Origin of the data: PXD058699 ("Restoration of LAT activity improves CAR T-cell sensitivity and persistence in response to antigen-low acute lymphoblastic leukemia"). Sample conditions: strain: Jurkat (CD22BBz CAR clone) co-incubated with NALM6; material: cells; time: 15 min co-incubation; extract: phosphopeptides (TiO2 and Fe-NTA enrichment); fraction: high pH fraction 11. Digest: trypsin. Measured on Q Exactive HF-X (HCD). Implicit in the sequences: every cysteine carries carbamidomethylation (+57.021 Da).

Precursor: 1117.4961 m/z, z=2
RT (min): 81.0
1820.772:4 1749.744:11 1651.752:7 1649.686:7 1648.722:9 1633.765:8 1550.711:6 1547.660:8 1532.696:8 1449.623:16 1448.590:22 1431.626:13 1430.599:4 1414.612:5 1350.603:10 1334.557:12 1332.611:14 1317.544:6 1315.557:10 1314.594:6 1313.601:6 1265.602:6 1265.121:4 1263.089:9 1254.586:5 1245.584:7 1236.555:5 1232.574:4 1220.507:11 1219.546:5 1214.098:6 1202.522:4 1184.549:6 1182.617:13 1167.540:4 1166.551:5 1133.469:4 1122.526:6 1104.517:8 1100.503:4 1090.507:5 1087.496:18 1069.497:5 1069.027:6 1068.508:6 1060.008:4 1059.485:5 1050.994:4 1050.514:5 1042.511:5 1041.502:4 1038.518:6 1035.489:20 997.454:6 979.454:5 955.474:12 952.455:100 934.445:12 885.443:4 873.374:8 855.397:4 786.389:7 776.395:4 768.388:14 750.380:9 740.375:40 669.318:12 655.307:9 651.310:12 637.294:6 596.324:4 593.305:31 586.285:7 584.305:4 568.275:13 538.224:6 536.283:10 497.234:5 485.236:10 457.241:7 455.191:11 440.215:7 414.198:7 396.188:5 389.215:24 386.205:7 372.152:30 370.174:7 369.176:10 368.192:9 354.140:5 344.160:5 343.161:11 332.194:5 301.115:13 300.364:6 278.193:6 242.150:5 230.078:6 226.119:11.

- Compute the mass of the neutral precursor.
  It comes to 2232.978 Da, via (m/z − 1.00728) × 2.

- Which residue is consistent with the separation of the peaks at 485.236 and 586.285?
  The difference is 101.049, which corresponds to threonine (T), residue mass 101.048.

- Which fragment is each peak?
  - internal-GGD, 230.078
- internal-GGDA, 301.115
- y3, 332.194
- b4, 343.161
- a5, 386.205
- y4, 389.215
- b5-H2O, 396.188
- b5, 414.198
- a6, 457.241
- b6, 485.236
- y5, 536.283
- b7-H2O, 568.275
- b7, 586.285
- y6, 593.305
- b8-H2O, 669.318
- y7, 740.375
- b9-H2O, 768.388
- y8, 855.397
- y9-H2O, 934.445
- y9, 952.455
- b11-NH3, 997.454
- y10-H3PO4, 1035.489
- prec-H3PO4++, 1068.508
- y11-H3PO4, 1122.526
- y10, 1133.469
- b13-H3PO4, 1184.549
- y11, 1220.507
- y12-H3PO4, 1236.555
- y12, 1334.557
- y13-H3PO4, 1350.603
- y13, 1448.590
- y14, 1547.660
- y15-H3PO4, 1550.711
- y15, 1648.722
- y16-H3PO4, 1651.752
- y16, 1749.744
- y17, 1820.772

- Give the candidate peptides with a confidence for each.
  IGGDAATTVNNST[Phospho]PDFGFGGQK
Probability correct: 98%

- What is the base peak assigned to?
  m/z 952.455, ion y9, the last 9 residues (PDFGFGGQK), charge 1+.

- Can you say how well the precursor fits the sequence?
  Referenced to the computed m/z of 1117.4917, the error is +3.9 ppm.

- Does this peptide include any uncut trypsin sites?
  None.

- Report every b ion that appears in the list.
  b4, b5, b6 and b7.